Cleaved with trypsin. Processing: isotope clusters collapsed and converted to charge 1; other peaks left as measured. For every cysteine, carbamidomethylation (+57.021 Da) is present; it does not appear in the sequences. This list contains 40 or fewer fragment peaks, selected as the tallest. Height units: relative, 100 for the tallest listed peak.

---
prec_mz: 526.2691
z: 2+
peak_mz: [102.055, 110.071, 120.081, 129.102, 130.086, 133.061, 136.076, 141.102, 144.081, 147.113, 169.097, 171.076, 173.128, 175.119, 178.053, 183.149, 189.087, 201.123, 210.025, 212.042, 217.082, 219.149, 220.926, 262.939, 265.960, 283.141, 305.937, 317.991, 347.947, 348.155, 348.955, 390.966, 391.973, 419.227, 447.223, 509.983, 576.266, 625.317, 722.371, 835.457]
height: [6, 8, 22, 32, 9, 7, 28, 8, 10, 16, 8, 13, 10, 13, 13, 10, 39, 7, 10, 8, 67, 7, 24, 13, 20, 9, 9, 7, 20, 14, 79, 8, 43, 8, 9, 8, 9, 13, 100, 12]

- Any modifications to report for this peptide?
  No, there is none to report.

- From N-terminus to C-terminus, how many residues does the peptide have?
  Length: 9 residues.

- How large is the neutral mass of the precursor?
  By the relation M = (m/z − 1.00728) × 2, M is 1050.524 Da.

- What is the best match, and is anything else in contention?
  SELPSYVEK
Probability: 0.99
Next best: none close

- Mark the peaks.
  y6 = 722.371, b2 = 217.082, a2 = 189.087, y1-H2O = 129.102, imm(Y) = 136.076, y1 = 147.113, internal PSY = 348.155, y5 = 625.317, y7 = 835.457, internal PSYV = 447.223, internal PSYVE = 576.266, y1-NH3 = 130.086, imm(E) = 102.055

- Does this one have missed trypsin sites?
  No site was missed.

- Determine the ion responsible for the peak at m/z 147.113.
  m/z 147.113, ion y1, the last residue (K), charge 1+.